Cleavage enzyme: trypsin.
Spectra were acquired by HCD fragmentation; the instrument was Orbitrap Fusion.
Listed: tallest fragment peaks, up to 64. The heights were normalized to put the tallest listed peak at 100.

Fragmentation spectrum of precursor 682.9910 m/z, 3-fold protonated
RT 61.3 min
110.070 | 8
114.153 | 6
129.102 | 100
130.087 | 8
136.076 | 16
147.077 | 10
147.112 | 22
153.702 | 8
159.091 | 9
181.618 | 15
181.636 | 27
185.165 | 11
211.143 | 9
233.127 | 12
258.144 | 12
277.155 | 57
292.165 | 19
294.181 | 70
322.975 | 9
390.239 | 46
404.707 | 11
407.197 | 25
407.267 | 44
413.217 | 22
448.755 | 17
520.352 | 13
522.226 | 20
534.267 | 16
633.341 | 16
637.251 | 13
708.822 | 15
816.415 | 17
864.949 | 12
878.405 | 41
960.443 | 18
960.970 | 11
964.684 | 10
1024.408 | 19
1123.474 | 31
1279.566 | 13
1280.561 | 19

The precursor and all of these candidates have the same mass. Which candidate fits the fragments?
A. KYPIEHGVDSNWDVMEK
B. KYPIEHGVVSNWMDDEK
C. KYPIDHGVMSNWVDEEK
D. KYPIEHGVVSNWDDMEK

Choose D, KYPIEHGVVSNWDDMEK. Looking at matched b and y ions, we get 8 for A, 9 for B, 3 for C and 11 for D.

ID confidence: near certain, 99%
Annotated peaks: 147.112 y1+ | 407.197 y3+ | 522.226 y4+ | 637.251 y5+ | 1024.408 y8+ | 1123.474 y9+ | 1279.566 y11+ | 708.822 y12++ | 878.405 y15++ | 292.165 b2+ | 413.217 b7++ | 129.102 y1-H2O+ | 130.087 y1-NH3+ | 258.144 y2-H2O+ | 404.707 b7-NH3++ | 534.267 int PIEHG | 633.341 int PIEHGV | 110.070 immonium H | 136.076 immonium Y | 159.091 immonium W | 1280.561 y11+ iso1